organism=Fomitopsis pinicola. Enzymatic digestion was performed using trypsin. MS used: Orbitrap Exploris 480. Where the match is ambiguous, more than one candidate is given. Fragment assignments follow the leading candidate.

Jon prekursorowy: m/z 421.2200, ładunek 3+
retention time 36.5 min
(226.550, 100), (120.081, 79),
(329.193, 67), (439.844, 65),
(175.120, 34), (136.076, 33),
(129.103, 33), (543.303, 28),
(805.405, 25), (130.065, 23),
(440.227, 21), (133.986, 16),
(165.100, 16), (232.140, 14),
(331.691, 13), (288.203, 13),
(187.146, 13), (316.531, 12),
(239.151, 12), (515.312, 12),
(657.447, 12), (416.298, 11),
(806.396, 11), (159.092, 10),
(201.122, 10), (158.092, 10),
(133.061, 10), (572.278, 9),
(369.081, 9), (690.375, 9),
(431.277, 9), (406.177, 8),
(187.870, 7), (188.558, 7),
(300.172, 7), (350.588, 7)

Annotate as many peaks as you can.
175.120 y1
232.140 y2
329.193 y3
165.100 y3++
572.278 y5
543.303 b4
690.375 b5
805.405 b6
158.092 y1-NH3
440.227 y4-NH3
239.151 b2-NH3
120.081 b2-NH3++
515.312 a4
159.092 imm(W)

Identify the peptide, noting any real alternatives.
1. VRTWFDQPGR	99%

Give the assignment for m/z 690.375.
Ion: b5. m/z: 690.375. Corresponds to the first 5 residues (VRTWF), charge 1+.

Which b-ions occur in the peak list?
b4, b5 and b6.

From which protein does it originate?
60S ribosomal protein L13 (DAEQUDRAFT_743450, A0A165T217, Daedalea quercina), residues 22 to 31; number of other genes with the same peptide: 1.

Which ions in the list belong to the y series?
y1, y2, y3 and y5.